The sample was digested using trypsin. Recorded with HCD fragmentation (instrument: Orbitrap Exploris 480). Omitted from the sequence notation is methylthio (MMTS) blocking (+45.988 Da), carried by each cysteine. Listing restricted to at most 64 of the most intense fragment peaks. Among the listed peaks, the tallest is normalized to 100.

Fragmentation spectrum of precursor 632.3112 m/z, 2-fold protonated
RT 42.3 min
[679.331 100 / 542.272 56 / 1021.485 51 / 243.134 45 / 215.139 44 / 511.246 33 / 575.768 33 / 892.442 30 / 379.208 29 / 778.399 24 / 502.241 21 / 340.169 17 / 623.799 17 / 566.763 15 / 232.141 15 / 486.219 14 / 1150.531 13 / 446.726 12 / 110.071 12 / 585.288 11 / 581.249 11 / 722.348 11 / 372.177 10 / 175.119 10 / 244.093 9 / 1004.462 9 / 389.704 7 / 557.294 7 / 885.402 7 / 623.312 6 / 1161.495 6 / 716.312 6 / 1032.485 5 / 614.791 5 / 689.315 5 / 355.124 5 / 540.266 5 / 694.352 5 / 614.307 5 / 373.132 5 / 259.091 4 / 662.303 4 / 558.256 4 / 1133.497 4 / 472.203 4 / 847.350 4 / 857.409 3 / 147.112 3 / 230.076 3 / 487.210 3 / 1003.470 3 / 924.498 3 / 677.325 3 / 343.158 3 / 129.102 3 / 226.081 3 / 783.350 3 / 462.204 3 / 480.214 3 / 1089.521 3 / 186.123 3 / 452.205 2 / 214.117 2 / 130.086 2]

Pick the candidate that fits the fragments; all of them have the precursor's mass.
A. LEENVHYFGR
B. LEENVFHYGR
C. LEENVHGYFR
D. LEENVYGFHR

A fits best.

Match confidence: firm, 99%
Matched peaks: 175.12 y(1), 232.14 y(2), 379.21 y(3), 542.27 y(4), 679.33 y(5), 340.17 y(5) 2+, 778.40 y(6), 389.70 y(6) 2+, 892.44 y(7), 446.73 y(7) 2+, 1021.49 y(8), 511.25 y(8) 2+, 1150.53 y(9), 575.77 y(9) 2+, 243.13 b(2), 372.18 b(3), 486.22 b(4), 585.29 b(5), 722.35 b(6), 885.40 b(7), 1032.49 b(8), 662.30 y(5)-NH3, 1003.47 y(8)-H2O, 1004.46 y(8)-NH3, 502.24 y(8)-H2O 2+, 1133.50 y(9)-NH3, 566.76 y(9)-H2O 2+, 215.14 a(2), 557.29 a(5), 694.35 a(6), 623.80 precursor-NH3 2+, 186.12 internal NV-CO, 214.12 internal NV, 226.08 internal EN-H2O, 244.09 internal EN, 259.09 internal EE, 472.20 internal EENV, 110.07 H immonium